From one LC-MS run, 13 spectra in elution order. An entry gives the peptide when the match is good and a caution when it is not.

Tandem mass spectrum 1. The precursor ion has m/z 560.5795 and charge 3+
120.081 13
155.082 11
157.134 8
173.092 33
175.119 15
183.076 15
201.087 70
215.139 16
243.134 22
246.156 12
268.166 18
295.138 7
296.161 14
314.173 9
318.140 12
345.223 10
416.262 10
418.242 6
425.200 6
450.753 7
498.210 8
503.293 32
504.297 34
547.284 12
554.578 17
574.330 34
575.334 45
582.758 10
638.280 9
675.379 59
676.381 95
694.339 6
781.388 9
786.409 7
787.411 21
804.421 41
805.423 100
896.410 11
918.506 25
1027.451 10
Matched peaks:
m/z 120.081: imm. F
m/z 318.140: b6-H2O^2
m/z 418.242: y3
m/z 498.210: b5-H2O
m/z 547.284: y4
m/z 554.578: prec-H2O^3
m/z 582.758: y9^2
m/z 638.280: y10-NH3^2
m/z 781.388: y6
m/z 896.410: y7
m/z 1027.451: y8
Leading candidate: QGAMQHMDSFEDRK
Est. probability: 90%
Precursor neutral mass: 1678.717 Da
Order not shown by the fragments: Q1-Q5, S9-F10, D12-K14

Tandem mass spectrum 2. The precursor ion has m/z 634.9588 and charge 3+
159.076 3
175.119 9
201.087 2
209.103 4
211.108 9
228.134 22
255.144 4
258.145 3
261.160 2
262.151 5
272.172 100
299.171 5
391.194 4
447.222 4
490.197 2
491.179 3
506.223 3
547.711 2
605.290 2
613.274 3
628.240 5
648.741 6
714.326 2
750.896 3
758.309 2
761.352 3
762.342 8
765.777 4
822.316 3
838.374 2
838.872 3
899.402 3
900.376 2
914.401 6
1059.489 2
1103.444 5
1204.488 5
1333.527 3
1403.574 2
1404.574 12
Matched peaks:
m/z 159.076: internal TG
m/z 175.119: y1
m/z 201.087: internal AE
m/z 211.108: b2-NH3
m/z 228.134: b2
m/z 255.144: y2-NH3
m/z 272.172: y2
m/z 299.171: b3
m/z 491.179: internal PYN(deam)D
m/z 762.342: y6
m/z 838.374: y15^2
m/z 838.872: y15^2 iso1
m/z 899.402: y7
Leading candidate: VQAETGGDFVHPYN(deam)DPR
Est. probability: 80%
Precursor neutral mass: 1901.855 Da

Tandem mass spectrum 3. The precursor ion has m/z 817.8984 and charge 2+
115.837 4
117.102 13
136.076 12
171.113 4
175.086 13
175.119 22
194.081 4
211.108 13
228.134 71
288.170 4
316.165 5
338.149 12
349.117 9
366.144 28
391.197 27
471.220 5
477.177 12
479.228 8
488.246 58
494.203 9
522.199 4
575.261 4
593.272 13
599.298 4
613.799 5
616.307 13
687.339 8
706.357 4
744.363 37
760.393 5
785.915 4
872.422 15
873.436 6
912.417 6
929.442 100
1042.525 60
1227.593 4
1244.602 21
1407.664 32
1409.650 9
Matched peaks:
m/z 136.076: imm. Y
m/z 171.113: internal LG
m/z 175.119: y1
m/z 211.108: b2-NH3
m/z 228.134: b2
m/z 288.170: internal W(ox)L-CO
m/z 316.165: internal W(ox)L
m/z 338.149: internal YW(ox)-CO
m/z 366.144: internal YW(ox)
m/z 391.197: b3
m/z 471.220: y4-NH3
m/z 479.228: internal YW(ox)L
m/z 488.246: y4
m/z 494.203: internal QYW(ox)
m/z 575.261: b4-H2O
m/z 593.272: b4
m/z 613.799: y11-H2O^2
m/z 616.307: y5
m/z 687.339: y6
m/z 706.357: b5
m/z 744.363: y7
m/z 872.422: y8
m/z 912.417: y9-NH3
m/z 929.442: y9
m/z 1042.525: y10
m/z 1244.602: b11
m/z 1407.664: y12
Leading candidate: VQYW(ox)LGQGAQPTDR
Est. probability: 75%
Precursor neutral mass: 1633.782 Da

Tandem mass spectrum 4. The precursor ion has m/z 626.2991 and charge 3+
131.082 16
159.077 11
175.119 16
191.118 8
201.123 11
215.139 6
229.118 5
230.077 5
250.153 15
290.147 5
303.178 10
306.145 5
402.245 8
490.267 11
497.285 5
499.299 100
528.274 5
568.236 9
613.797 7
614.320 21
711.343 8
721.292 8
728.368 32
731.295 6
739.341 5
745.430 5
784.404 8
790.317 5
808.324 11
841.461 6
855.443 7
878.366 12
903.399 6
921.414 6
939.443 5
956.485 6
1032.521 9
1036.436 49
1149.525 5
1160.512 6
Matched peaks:
m/z 131.082: a2
m/z 159.077: b2
m/z 175.119: y1
m/z 201.123: internal SI
m/z 229.118: internal ID
m/z 230.077: internal ND
m/z 250.153: y4^2
m/z 303.178: y2
m/z 306.145: b3
m/z 402.245: y3
m/z 499.299: y4
m/z 614.320: y5
m/z 711.343: y6-NH3
m/z 721.292: b6
m/z 728.368: y6
m/z 790.317: b7-H2O
m/z 808.324: b7
m/z 841.461: y7
m/z 903.399: b8-H2O
m/z 921.414: b8
m/z 939.443: y8-NH3
m/z 956.485: y8
m/z 1036.436: b9
m/z 1149.525: b10
Leading candidate: SAFYHDSIDINDPVQR
Est. probability: 99%
Precursor neutral mass: 1875.875 Da
Order not shown by the fragments: S1-A2, Y4-D6

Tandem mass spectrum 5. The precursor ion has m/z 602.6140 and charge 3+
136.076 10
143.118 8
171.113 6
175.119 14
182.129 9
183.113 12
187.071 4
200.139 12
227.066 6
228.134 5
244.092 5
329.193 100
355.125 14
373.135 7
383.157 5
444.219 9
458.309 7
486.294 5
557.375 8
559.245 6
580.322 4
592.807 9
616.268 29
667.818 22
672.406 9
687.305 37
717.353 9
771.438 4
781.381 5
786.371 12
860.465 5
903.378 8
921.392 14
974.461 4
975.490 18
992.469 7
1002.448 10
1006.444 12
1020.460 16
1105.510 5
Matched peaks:
m/z 143.118: internal LG-CO
m/z 171.113: internal LG
m/z 175.119: y1
m/z 200.139: internal QV-CO
m/z 227.066: b2-H2O
m/z 228.134: internal QV
m/z 244.092: internal DQ
m/z 329.193: y3
m/z 355.125: b3-H2O
m/z 373.135: b3
m/z 444.219: y4
m/z 559.245: y5
m/z 616.268: y6
m/z 667.818: y14^2
m/z 687.305: y7
m/z 717.353: y15^2
m/z 781.381: y16^2
m/z 786.371: y8
m/z 903.378: b9-H2O
m/z 921.392: b9
m/z 992.469: a10
m/z 1002.448: b10-H2O
m/z 1020.460: b10
Leading candidate: EDQVGELGAVVAGDDPGR plus a sodium ion in place of a proton (+21.982 Da), site not determined
Est. probability: 90%
Precursor neutral mass: 1804.820 Da

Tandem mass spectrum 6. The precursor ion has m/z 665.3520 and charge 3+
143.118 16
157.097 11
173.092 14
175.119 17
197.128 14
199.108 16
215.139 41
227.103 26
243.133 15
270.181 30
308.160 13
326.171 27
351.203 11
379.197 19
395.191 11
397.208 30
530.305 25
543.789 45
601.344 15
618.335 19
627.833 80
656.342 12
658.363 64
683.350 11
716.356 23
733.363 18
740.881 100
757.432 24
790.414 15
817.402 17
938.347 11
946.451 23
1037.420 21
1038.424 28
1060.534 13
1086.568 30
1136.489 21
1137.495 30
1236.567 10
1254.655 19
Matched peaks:
m/z 173.092: internal TA
m/z 175.119: y1
m/z 197.128: internal VP
m/z 199.108: internal PE-CO
m/z 215.139: a2
m/z 227.103: internal PE
m/z 243.133: b2
m/z 326.171: b3-H2O
m/z 395.191: internal PEPA
m/z 397.208: b4-H2O
m/z 543.789: y9^2
m/z 618.335: y5
m/z 627.833: y11^2
m/z 683.350: y12-H2O^2
m/z 733.363: y6
m/z 740.881: y13^2
m/z 790.414: y14^2
m/z 1086.568: y9
m/z 1254.655: y11
Leading candidate: ELTAVPEPAPQKN(deam)GWLSR
Est. probability: 90%
Precursor neutral mass: 1993.034 Da
Order not shown by the fragments: E1-L2, T3-A4, P6-E7, P8-A9, P10-K12, G14-S17

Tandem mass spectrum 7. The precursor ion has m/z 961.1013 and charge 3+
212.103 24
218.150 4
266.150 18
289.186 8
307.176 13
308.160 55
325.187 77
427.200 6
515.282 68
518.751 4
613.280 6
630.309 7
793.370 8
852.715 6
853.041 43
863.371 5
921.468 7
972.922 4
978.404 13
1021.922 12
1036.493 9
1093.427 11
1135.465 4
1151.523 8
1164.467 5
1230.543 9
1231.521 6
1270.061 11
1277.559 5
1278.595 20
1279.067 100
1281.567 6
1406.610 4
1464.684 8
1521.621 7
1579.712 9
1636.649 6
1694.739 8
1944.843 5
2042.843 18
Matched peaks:
m/z 212.103: b2
m/z 218.150: y2
m/z 289.186: y3
m/z 307.176: b3-H2O
m/z 308.160: b3-NH3
m/z 325.187: b3
m/z 427.200: internal PPTM
m/z 515.282: y5
m/z 518.751: y9^2
m/z 613.280: y6-NH3
m/z 630.309: y6
m/z 793.370: y7
m/z 853.041: y22^3
m/z 921.468: y8
m/z 972.922: y17^2
m/z 1036.493: y9
m/z 1151.523: y10
m/z 1270.061: y22-H2O^2
m/z 1279.067: y22^2
m/z 1464.684: y13
m/z 1579.712: y14
m/z 1694.739: y15
m/z 1944.843: y17
Leading candidate: NPIPPTMWSYN(deam)DAIEDDKYDPEAAK
Est. probability: 98%
Precursor neutral mass: 2880.282 Da
Order not shown by the fragments: N1-P2, P4-W8, S9-Y10, A13-E15, P21-E22, A24-K25

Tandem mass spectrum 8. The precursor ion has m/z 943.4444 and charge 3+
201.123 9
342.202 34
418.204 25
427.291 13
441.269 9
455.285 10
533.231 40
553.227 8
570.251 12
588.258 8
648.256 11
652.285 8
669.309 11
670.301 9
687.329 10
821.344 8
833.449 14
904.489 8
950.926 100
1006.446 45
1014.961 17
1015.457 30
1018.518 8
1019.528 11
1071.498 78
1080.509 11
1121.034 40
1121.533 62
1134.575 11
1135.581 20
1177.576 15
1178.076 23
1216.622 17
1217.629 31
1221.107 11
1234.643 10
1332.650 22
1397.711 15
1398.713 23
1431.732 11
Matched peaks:
m/z 201.123: internal SL
m/z 418.204: y4
m/z 533.231: y5
m/z 570.251: b6-H2O
m/z 588.258: b6
m/z 648.256: y6
m/z 670.301: b7-NH3
m/z 687.329: b7
m/z 950.926: y16^2
m/z 1006.446: y17-NH3^2
m/z 1014.961: y17^2
m/z 1015.457: y17^2 iso1
m/z 1071.498: y18^2
m/z 1080.509: y9
m/z 1121.034: y19^2
m/z 1121.533: y19^2 iso1
m/z 1135.581: b11-H2O
m/z 1177.576: y20^2
m/z 1178.076: y20^2 iso1
Leading candidate: GENSSLVIQPQGEFFDYLRN(deam)DGADR
Est. probability: 90%
Precursor neutral mass: 2827.311 Da
Order not shown by the fragments: G1-S5, P10-D16, Y17-R19, G22-R25

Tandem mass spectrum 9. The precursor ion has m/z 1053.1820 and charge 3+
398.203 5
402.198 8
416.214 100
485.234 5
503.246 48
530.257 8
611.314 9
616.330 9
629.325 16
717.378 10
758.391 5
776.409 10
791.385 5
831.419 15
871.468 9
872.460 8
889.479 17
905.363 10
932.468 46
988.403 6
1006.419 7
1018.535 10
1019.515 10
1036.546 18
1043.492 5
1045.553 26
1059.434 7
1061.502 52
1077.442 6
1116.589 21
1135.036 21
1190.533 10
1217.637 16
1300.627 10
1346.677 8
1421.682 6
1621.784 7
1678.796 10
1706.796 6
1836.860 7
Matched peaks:
m/z 398.203: y4-H2O
m/z 402.198: b4
m/z 416.214: y4
m/z 485.234: y5-H2O
m/z 503.246: y5
m/z 530.257: b5
m/z 611.314: b6-H2O
m/z 616.330: y6
m/z 629.325: b6
m/z 717.378: y7
m/z 831.419: y8
m/z 871.468: b8-H2O
m/z 889.479: b8
m/z 932.468: y9
m/z 1018.535: b9-H2O
m/z 1019.515: b9-NH3
m/z 1036.546: b9
m/z 1045.553: y10
m/z 1061.502: y21^2
m/z 1116.589: y11
m/z 1135.036: y22^2
m/z 1217.637: y12
m/z 1346.677: y13
m/z 1621.784: y15
m/z 1678.796: y16
m/z 1836.860: y18
Leading candidate: TTQAQVFLFPSTGTGGW(diox)ETAITNTLSPGDK
Est. probability: 85%
Precursor neutral mass: 3156.524 Da
Order not shown by the fragments: T1-A4, F7-L8, P10-T12, G13-T14, G16-W17, P27-K30

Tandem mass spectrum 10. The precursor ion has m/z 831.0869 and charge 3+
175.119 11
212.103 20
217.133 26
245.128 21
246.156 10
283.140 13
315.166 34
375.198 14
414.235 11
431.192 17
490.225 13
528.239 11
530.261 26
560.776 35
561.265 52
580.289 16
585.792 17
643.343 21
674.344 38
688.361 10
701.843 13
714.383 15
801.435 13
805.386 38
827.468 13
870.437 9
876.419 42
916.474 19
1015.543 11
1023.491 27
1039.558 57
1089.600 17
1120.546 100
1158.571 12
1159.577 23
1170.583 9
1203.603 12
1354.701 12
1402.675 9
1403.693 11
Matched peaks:
m/z 175.119: y1
m/z 212.103: internal PN
m/z 217.133: internal PF-CO
m/z 245.128: internal PF
m/z 246.156: y2
m/z 283.140: internal PNA
m/z 375.198: y3
m/z 431.192: internal MIAD
m/z 490.225: y4
m/z 560.776: y10^2
m/z 561.265: y5
m/z 674.344: y6
m/z 701.843: y13^2
m/z 805.386: y7
m/z 876.419: y8
m/z 1023.491: y9
m/z 1120.546: y10
m/z 1402.675: y13
Leading candidate: LAP(ox)GFEVIGTSPNAPFAMIADEAR via the M+1 peak
Est. probability: 75%
Other possibilities: LAPGFEVIGTSP(ox)NAPFAMIADEAR via the M+1 peak, 15%
The fragments leave the site open.
Precursor neutral mass: 2490.239 Da (M+1 peak)

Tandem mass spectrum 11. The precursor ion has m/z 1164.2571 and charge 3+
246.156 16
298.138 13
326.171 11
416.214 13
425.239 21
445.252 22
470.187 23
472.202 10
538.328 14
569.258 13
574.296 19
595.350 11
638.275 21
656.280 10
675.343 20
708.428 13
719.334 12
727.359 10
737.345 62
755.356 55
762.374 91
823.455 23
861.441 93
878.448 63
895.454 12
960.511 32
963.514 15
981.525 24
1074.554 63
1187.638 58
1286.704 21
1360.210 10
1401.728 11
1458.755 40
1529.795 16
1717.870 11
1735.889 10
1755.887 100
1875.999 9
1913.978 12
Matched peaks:
m/z 246.156: y2
m/z 298.138: internal PEA
m/z 326.171: internal PVE
m/z 425.239: internal VPVE
m/z 445.252: y4
m/z 470.187: internal PEAGD
m/z 472.202: b5
m/z 569.258: b6
m/z 574.296: y5
m/z 638.275: b7-H2O
m/z 675.343: y6
m/z 727.359: a8
m/z 737.345: b8-H2O
m/z 755.356: b8
m/z 762.374: y7
m/z 861.441: y8
m/z 878.448: y17^2
m/z 960.511: y9
m/z 1074.554: y10
m/z 1187.638: y11
m/z 1286.704: y12
m/z 1401.728: y13
m/z 1458.755: y14
m/z 1529.795: y15
m/z 1717.870: b18-H2O
m/z 1735.889: b18
m/z 1755.887: y17
Leading candidate: VDEAGPSVPVEVLGLN(deam)GTPEAGDVLNVVSTEAQAR
Est. probability: 85%
Precursor neutral mass: 3489.749 Da
Order not shown by the fragments: V1-G5, S7-V8, P9-T18, P19-E20, A32-Q33, A34-R35

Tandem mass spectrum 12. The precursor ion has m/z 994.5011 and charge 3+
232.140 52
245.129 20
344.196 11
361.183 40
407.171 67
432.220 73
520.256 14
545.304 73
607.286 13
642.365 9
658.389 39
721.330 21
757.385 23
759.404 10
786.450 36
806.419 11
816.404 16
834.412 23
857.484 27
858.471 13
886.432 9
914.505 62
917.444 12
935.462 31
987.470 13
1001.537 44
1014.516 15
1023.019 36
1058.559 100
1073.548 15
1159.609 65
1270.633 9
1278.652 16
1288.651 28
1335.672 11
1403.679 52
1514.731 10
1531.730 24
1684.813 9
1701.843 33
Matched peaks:
m/z 232.140: y2
m/z 245.129: internal PF
m/z 344.196: internal PFV
m/z 361.183: y3
m/z 407.171: b3
m/z 432.220: y4
m/z 520.256: b4
m/z 545.304: y5
m/z 607.286: b5
m/z 642.365: internal PFVGLQ
m/z 658.389: y6
m/z 721.330: b7
m/z 786.450: y7
m/z 806.419: a8
m/z 816.404: b8-H2O
m/z 834.412: b8
m/z 857.484: y8
m/z 914.505: y9
m/z 917.444: b9-H2O
m/z 935.462: b9
m/z 1001.537: y10
m/z 1023.019: y20^2
m/z 1058.559: y11
m/z 1073.548: y21^2
m/z 1159.609: y12
m/z 1270.633: y13-H2O
m/z 1278.652: b12
m/z 1288.651: y13
m/z 1335.672: b13
m/z 1403.679: y14
m/z 1531.730: y15
m/z 1684.813: y17-NH3
m/z 1701.843: y17
Leading candidate: GYWLSGGITPFVGLQDETGSGAQILAEGR via the M+2 peak
Est. probability: 99%
Precursor neutral mass: 2980.481 Da (M+2 peak)
Order not shown by the fragments: G1-W3, P10-V12, G28-R29

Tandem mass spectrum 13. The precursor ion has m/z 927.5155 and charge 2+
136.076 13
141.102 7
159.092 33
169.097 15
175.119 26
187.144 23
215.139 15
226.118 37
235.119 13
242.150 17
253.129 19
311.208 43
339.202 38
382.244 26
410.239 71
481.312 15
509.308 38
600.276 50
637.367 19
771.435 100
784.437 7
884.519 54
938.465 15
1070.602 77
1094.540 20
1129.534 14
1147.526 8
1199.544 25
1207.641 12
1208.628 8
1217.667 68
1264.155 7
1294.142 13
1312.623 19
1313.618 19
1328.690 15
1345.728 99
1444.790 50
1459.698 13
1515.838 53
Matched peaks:
m/z 141.102: a2
m/z 159.092: imm. W
m/z 169.097: b2
m/z 175.119: y1
m/z 226.118: b3
m/z 242.150: internal AGL
m/z 311.208: a4
m/z 339.202: b4
m/z 382.244: a5
m/z 410.239: b5
m/z 481.312: a6
m/z 509.308: b6
m/z 637.367: b7
m/z 771.435: y7
m/z 784.437: b8
m/z 884.519: y8
m/z 1070.602: y9
m/z 1217.667: y10
m/z 1328.690: y11-NH3
m/z 1345.728: y11
m/z 1444.790: y12
m/z 1515.838: y13
Leading candidate: PAGLAVQFWLPLSALDR
Est. probability: 99%
Precursor neutral mass: 1853.016 Da
Order not shown by the fragments: P1-A2, P11-D16

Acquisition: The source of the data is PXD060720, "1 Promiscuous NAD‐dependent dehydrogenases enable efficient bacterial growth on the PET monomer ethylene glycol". The biological material was derived from Paracoccus denitrificans SD1. Recorded for this sample: material: cells. The digest was prepared with trypsin. Instrument: Orbitrap Exploris 480 (fragmentation by HCD).